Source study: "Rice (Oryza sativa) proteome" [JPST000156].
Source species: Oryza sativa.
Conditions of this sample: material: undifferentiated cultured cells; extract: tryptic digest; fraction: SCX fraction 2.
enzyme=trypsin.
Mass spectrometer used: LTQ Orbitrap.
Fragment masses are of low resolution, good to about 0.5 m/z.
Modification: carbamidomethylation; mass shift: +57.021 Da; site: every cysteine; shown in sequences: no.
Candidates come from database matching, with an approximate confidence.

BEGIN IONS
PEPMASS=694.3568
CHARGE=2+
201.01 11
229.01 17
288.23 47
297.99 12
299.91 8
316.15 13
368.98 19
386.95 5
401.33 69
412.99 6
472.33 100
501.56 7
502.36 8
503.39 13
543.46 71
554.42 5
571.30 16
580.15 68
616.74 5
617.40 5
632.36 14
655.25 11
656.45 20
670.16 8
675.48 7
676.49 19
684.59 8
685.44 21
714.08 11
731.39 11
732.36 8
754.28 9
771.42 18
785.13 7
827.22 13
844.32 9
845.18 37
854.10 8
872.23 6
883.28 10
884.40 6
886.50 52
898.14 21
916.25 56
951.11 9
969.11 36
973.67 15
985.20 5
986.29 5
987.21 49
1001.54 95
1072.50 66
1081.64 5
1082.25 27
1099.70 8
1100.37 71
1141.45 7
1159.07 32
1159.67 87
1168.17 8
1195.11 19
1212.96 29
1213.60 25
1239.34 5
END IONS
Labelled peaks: 401.33 [y3], 472.33 [y4], 543.46 [y5], 656.45 [y6], 771.42 [y7], 886.50 [y8], 1001.54 [y9], 501.56 [y9++], 1072.50 [y10], 1159.67 [y11], 580.15 [y11++], 229.01 [b2], 316.15 [b3], 502.36 [b5], 617.40 [b6], 845.18 [b8], 916.25 [b9], 987.21 [b10], 1100.37 [b11], 1213.60 [b12], 1141.45 [y11-H2O], 571.30 [y11-H2O++], 297.99 [b3-H2O], 368.98 [b4-H2O], 827.22 [b8-H2O], 201.01 [a2], 288.23 [y2 or a3], 685.44 [parent-H2O++]
Candidate sequences:
1. DLSADDDLAALLR 0.99
Modifications: none; Monoisotopic mass: 1386.6991 Da; Precursor error: -0.0 ppm; Explained intensity: 72%; Bond coverage: 11 of 12; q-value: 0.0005; From protein: Os01g0342800 protein (Os01g0342800, Q0JN08); Residues: 40-52; Order not shown by the fragments: D1-L2